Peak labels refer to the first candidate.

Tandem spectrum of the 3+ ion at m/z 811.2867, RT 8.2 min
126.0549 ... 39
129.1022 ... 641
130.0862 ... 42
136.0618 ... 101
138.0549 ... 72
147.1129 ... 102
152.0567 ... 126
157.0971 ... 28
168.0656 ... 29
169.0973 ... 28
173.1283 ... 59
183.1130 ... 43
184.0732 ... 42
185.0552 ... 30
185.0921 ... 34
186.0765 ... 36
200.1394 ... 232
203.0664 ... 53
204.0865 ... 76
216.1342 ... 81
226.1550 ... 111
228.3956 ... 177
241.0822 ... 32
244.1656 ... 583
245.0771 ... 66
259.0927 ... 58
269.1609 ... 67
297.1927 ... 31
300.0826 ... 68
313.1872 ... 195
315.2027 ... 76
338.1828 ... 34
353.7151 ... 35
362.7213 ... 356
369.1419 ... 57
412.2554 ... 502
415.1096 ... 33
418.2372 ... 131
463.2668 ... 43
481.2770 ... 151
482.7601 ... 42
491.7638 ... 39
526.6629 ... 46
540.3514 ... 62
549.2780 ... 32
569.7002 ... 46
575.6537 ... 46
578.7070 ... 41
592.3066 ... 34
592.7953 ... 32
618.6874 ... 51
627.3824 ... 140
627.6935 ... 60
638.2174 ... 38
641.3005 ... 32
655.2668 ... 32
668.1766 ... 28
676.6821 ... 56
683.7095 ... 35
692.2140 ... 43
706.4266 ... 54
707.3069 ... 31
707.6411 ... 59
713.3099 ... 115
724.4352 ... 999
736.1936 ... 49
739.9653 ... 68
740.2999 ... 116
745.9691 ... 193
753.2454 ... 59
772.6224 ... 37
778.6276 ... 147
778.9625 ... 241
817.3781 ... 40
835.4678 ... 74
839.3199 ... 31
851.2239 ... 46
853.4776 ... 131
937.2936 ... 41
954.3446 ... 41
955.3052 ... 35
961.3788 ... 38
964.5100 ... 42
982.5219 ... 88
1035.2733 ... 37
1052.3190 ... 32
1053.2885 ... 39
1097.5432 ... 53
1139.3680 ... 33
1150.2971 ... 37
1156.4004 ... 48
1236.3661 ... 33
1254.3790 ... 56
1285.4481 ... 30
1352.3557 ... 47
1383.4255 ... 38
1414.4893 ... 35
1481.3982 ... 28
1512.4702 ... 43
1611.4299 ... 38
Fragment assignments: 129.1022 [y1-H2O], 130.0862 [y1-NH3], 147.1129 [y1], 157.0971 [internal PS-CO], 169.0973 [internal PA], 183.1130 [b2-NH3], 184.0732 [b3++], 185.0552 [internal SD-H2O], 185.0921 [internal PS], 200.1394 [b2], 203.0664 [internal SD], 216.1342 [internal SK], 226.1550 [y2-H2O], 241.0822 [internal EE-H2O], 244.1656 [y2], 245.0771 [internal DE], 259.0927 [internal EE], 269.1609 [b3-H3PO4], 297.1927 [y3-H2O], 313.1872 [internal PSK], 315.2027 [y3], 353.7151 [y7-H2O++], 362.7213 [y7++], 412.2554 [y4], 418.2372 [y8-H2O++], 481.2770 [internal PSKPA], 482.7601 [y9-H2O++], 491.7638 [y9++], 540.3514 [y5], 549.2780 [y10++], 575.6537 [b10-H2O++], 627.3824 [y6], 638.2174 [b6-H3PO4], 641.3005 [y12-H3PO4++], 676.6821 [b12-H3PO4++], 706.4266 [y7-H2O], 724.4352 [y7], 736.1936 [b6], 753.2454 [b7-H3PO4], 778.6276 [precursor-H3PO4+++], 778.9625 [precursor-H3PO4+++ 13C], 835.4678 [y8-H2O], 851.2239 [b7], 853.4776 [y8], 955.3052 [b9-H3PO4], 964.5100 [y9-H2O], 982.5219 [y9], 1035.2733 [b9-H2O], 1053.2885 [b9], 1097.5432 [y10], 1150.2971 [b10-H2O], 1352.3557 [b12-H3PO4], 1481.3982 [b13-H3PO4]
Peptide: KAS[Phospho]S[Phospho]SDDSDDS[Phospho]DEEPSKPAPK, 25% / KAS[Phospho]SS[Phospho]DDSDDS[Phospho]DEEPSKPAPK, 20% / KAS[Phospho]S[Phospho]SDDS[Phospho]DDSDEEPSKPAPK, 20% / KAS[Phospho]SS[Phospho]DDS[Phospho]DDSDEEPSKPAPK, 15%
These differ only in where the modification sits.
Species: Spodoptera frugiperda

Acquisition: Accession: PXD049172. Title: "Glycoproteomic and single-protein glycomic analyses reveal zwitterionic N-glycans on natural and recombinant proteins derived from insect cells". Species listed for the study: Spodoptera frugiperda and Trichoplusia ni. Protease for the digest: trypsin. The instrument in this experiment was Orbitrap Exploris 480.